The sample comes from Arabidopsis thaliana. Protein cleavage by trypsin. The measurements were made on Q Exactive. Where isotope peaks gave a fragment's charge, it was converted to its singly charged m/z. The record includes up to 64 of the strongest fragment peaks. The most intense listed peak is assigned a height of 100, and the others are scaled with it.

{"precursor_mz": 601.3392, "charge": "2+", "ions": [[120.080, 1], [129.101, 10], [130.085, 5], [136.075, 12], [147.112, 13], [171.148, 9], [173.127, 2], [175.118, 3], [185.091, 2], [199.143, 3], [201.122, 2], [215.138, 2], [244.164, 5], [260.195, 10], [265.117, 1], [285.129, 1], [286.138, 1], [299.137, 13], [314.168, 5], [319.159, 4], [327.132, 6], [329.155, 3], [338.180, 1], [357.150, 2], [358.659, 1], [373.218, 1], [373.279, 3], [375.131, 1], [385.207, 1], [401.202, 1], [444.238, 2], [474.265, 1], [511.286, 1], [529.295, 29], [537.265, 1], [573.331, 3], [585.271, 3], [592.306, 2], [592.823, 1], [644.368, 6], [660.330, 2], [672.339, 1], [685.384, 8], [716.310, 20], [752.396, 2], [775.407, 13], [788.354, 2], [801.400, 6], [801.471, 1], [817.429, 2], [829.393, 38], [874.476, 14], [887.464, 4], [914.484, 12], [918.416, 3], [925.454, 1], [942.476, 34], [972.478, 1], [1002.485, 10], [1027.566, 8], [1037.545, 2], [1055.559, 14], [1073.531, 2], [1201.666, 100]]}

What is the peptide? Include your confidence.
NRNEAMLLLK
P(correct): 0.99
Other possibilities: nothing close

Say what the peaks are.
- prec, 1201.666
- b7, 829.393
- b8, 942.476
- b6, 716.310
- b9, 1055.559
- y1, 147.112
- a8, 914.484
- y2, 260.195
- y1-H2O, 129.101
- a9, 1027.566
- a7, 801.400
- y1-NH3, 130.085
- y3, 373.279
- b5, 585.271
- b9-H2O, 1037.545
- b6++, 358.659
- prec-NH3++, 592.823
- b8-NH3, 925.454